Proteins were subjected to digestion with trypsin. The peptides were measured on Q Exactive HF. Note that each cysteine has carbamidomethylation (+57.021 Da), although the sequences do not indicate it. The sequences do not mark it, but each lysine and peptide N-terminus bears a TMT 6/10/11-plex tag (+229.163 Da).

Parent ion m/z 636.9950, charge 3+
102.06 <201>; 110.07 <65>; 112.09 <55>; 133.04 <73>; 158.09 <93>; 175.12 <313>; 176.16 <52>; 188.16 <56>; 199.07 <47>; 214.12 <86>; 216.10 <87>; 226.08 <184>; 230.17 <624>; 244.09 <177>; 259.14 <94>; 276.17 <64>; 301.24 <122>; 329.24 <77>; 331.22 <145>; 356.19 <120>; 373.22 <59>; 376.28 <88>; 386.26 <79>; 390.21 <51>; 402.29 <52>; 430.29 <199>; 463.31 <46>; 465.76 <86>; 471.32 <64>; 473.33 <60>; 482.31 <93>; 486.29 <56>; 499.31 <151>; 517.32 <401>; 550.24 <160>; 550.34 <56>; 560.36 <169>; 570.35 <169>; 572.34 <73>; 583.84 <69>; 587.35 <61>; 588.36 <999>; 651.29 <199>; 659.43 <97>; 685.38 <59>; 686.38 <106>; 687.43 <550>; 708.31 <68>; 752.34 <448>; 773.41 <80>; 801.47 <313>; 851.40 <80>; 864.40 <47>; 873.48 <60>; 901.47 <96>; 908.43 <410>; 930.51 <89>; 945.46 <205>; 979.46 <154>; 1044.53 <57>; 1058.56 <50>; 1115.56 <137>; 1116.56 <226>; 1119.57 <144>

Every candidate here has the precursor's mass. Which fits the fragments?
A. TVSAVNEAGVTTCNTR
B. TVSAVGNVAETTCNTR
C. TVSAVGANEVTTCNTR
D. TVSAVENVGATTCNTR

Best fit: A
Matching the b and y ions to the spectrum gives 17 for A, 11 for B, 13 for C and 13 for D.

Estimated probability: 99%
Labelled peaks: 588.36 -> b4, 230.17 -> intact tag, 687.43 -> b5, 752.34 -> y6, 908.43 -> y8, 517.32 -> b3, 175.12 -> y1, 801.47 -> b6, 102.06 -> immonium E, 430.29 -> b2, 651.29 -> y5, 226.08 -> int(NE-H2O), 244.09 -> int(NE), 560.36 -> a4, 570.35 -> b4-H2O, 550.24 -> y4, 979.46 -> y9, 499.31 -> b3-H2O, 331.22 -> b1, 659.43 -> a5, 259.14 -> y2-NH3, 158.09 -> y1-NH3, 930.51 -> b7, 216.10 -> int(NT), 214.12 -> int(VN), 851.40 -> y7, 133.04 -> immonium C(cam), 276.17 -> y2, 112.09 -> immonium R-NH3, 402.29 -> a2, 390.21 -> y3, 1058.56 -> b9